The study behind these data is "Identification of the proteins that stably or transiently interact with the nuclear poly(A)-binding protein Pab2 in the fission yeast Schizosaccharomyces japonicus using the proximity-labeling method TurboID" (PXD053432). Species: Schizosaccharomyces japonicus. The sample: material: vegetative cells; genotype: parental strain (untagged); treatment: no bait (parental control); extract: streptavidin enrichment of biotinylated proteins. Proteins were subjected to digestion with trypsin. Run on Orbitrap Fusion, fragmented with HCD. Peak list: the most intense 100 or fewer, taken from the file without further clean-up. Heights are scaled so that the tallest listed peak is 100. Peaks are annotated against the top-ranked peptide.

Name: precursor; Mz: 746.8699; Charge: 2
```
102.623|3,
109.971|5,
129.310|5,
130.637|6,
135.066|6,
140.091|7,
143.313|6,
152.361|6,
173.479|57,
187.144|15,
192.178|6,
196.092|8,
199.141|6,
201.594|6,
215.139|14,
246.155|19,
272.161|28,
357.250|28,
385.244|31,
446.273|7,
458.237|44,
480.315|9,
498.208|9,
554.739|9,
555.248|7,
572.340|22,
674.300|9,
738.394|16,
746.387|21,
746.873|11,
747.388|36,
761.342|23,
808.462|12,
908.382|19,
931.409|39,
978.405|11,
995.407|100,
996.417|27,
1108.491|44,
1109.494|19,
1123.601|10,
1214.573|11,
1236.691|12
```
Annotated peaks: a2 (187.144), b2 (215.139), y2 (246.155), b3 (272.161), a4 (357.250), b4 (385.244), y4 (458.237), b5-H2O (480.315), y9(2+) (498.208), y5-H2O (555.248), y6 (674.300), precursor(2+) (746.873), y7 (761.342), y8 (908.382), y9-CH4SO (931.409), y9 (995.407), y9+i (996.417), y10 (1108.491), y10+i (1109.494)
Putative peptide: TLGIISM(ox)STDPDAR
Certainty: almost certain
Modifications: oxidation on M7
Chemical formula: C61H105N17O24S
Calculated monoisotopic mass: 1491.7239 Da
Bonds covered: 9 of 13
Neutral mass: 1491.725 Da
Order not fixed by the main ion series: T1-L2, T9-D10, P11-D12, A13-R14